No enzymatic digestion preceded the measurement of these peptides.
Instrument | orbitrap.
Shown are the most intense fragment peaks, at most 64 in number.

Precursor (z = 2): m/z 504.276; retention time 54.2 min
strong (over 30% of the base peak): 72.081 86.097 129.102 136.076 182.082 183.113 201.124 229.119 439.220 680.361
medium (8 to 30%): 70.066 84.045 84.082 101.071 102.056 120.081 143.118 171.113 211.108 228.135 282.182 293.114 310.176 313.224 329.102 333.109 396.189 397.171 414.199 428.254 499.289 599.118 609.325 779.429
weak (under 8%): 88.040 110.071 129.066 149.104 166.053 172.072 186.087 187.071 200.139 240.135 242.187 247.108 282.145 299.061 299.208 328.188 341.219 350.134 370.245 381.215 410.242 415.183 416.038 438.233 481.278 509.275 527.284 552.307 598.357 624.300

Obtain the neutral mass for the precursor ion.
By the relation M = (m/z − 1.00728) × 2, M is 1006.537 Da.

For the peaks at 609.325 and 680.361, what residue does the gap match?
The match is alanine (A): gap 71.036, residue mass 71.037.

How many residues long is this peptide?
9 amino acid residues.

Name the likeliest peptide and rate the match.
EVVAGIKEY
Posterior probability: 0.99

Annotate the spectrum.
m/z 72.081: V immonium
m/z 201.124: a2
m/z 229.119: b2
m/z 439.220: y3
m/z 182.082: y1
m/z 680.361: y6
m/z 136.076: Y immonium
m/z 86.097: L/I immonium
m/z 310.176: b3-H2O
m/z 609.325: y5
m/z 293.114: y2-H2O
m/z 779.429: y7
m/z 211.108: b2-H2O
m/z 84.045: E-H2O immonium
m/z 428.254: internal GIKE
m/z 228.135: internal VAG
m/z 84.082: K-NH3 immonium
m/z 143.118: internal VA-CO
m/z 102.056: a1
m/z 171.113: internal VA
m/z 101.071: internal AG-CO
m/z 438.233: b5-H2O
m/z 370.245: internal AGIK
m/z 341.219: internal VAGI
m/z 242.187: internal IK
m/z 299.208: internal GIK
m/z 381.215: b4-H2O
m/z 552.307: y4
m/z 328.188: b3
m/z 129.066: internal AG

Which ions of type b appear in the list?
b2 and b3.

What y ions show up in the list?
y1, y3, y4, y5, y6 and y7.

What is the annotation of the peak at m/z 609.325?
Assignment for m/z 609.325: y5, i.e. the last 5 residues (GIKEY), charge 1+.